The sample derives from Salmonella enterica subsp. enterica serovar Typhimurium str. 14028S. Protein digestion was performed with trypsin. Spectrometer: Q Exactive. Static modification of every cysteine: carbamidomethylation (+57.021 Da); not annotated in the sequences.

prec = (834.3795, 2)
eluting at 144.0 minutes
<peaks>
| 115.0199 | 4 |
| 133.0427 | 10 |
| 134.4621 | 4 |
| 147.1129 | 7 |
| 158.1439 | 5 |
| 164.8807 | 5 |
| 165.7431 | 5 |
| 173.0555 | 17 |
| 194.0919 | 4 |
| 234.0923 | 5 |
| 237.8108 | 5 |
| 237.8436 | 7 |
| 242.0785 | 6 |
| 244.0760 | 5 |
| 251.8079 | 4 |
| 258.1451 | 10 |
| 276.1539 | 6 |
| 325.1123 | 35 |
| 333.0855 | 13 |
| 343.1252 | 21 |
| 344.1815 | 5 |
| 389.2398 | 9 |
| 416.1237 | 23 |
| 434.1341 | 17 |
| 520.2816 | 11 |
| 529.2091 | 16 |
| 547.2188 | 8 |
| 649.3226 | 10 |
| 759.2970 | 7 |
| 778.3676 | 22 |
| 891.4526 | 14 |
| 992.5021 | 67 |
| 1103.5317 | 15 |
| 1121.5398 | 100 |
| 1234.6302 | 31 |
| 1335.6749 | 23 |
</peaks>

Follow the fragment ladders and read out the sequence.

For precursor m/z 834.3795 and charge 2+: neutral mass 1666.744 Da.

y ladder, read from the C-terminal end, beginning with water plus a proton (19.018):
y1 147.1129: +128.0951 = K
y2 276.1539: +129.0410 = E
y3 389.2398: +113.0859 = L/I
y4 520.2816: +131.0418 = M
y5 649.3226: +129.0410 = E
y6 778.3676: +129.0450 = E
y7 891.4526: +113.0850 = L/I
y8 992.5021: +101.0495 = T
y9 1121.5398: +129.0377 = E
y10 1234.6302: +113.0904 = L/I
y11 1335.6749: +101.0447 = T
Taking the last y ion from MH+ leaves 332.08 = a gap, left open

b series, N-terminal end first, starting from the mass of a proton (1.007):
b? 173.0555: +172.0482 = a gap (could be D + G, in either order)
b? 333.0855: +160.0300 = C(+57.02)
b? 434.1341: +101.0486 = T
b? 547.2188: +113.0847 = L/I

From these steps alone: [gap 172.0482]CTLETLEEMLEK. Any L could be I.

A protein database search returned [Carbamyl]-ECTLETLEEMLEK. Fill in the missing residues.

- [Carbamyl]-E: calculated 172.048, observed 172.0482
Calculated mass 1666.743 Da; observed 1666.744 Da.

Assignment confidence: 0.90
Ion assignments: [(133.0427, "immonium C(cam)"), (147.1129, "y1"), (173.0555, "b1"), (258.1451, "y2-H2O"), (276.1539, "y2"), (333.0855, "b2"), (344.1815, "int. TLE"), (389.2398, "y3"), (416.1237, "b3-H2O"), (434.1341, "b3"), (520.2816, "y4"), (529.2091, "b4-H2O"), (547.2188, "b4"), (649.3226, "y5"), (759.2970, "b6-H2O"), (778.3676, "y6"), (891.4526, "y7"), (992.5021, "y8"), (1103.5317, "y9-H2O"), (1121.5398, "y9"), (1234.6302, "y10"), (1335.6749, "y11")]